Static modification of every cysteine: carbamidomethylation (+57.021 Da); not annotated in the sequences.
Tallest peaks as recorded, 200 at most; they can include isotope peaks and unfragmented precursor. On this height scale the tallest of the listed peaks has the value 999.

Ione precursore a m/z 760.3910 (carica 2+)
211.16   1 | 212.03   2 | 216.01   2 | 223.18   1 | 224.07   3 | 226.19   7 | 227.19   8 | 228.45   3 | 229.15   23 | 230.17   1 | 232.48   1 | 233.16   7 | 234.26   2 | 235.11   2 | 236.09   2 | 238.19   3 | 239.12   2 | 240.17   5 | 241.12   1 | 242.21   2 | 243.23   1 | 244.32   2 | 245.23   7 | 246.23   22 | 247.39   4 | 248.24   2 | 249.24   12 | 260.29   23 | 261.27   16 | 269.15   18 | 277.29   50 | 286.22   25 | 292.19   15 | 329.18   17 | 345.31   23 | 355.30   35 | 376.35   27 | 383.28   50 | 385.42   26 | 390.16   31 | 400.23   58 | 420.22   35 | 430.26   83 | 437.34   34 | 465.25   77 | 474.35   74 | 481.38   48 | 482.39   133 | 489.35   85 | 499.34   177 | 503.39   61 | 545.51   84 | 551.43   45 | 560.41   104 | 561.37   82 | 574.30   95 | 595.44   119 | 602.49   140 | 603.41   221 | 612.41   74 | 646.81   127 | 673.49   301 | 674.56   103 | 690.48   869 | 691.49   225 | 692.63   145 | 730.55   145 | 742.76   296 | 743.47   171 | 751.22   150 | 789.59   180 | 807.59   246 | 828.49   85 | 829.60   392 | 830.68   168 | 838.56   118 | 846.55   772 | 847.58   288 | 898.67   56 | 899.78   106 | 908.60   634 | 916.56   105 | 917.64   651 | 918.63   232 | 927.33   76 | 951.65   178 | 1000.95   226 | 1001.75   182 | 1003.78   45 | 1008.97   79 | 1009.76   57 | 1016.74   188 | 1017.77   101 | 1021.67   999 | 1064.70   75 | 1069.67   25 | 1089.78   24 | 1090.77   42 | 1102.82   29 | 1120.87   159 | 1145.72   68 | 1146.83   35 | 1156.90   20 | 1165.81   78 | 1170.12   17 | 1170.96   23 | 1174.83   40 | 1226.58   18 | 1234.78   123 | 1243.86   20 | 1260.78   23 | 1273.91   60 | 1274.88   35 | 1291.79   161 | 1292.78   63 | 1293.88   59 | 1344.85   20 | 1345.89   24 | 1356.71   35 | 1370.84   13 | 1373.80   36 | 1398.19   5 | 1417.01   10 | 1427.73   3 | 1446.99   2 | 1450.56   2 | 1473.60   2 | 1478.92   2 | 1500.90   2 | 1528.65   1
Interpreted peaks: 229.15 b2 | 260.29 y2 | 286.22 b3 | 355.30 y3-H2O | 383.28 b4-NH3 | 400.23 b4 | 430.26 y4 | 481.38 b5-H2O | 482.39 b5-NH3 | 499.34 b5 | 545.51 y5 | 595.44 b6-NH3 | 612.41 b6 | 789.59 y7-H2O | 807.59 y7 | 828.49 b8 | 908.60 y8 | 1003.78 y9-H2O | 1021.67 y9 | 1102.82 y10-H2O | 1120.87 y10 | 1234.78 y11 | 1260.78 b12 | 1273.91 y12-H2O | 1274.88 y12-H2O 13C | 1291.79 y12 | 1292.78 y12 13C | 1356.71 b13-NH3 | 1373.80 b13
Best candidate: NNGNVLTDFDGLLK - 99%
Chemical formula: C66H106N18O23 | Calculated mass: 1518.7678 Da | Backbone bonds with an ion: 11 of 13 | Taxon: Staphylococcus aureus | Order not shown by the fragments: G11-L12

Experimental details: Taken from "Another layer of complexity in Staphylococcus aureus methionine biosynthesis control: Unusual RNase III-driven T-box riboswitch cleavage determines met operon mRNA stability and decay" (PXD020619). The biological source of the sample is Staphylococcus aureus subsp. aureus str. Newman. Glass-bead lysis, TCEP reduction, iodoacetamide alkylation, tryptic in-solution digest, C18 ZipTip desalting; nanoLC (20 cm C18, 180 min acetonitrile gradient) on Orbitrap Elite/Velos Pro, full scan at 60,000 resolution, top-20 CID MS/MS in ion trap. The sample: strain: Newman; material: cells; medium: chemically defined medium without methionine; treatment: methionine addition after methionine deprivation; dose: 10 mM methionine. Protein cleavage by trypsin. Low-resolution MS/MS; allow 0.5 m/z on fragment masses.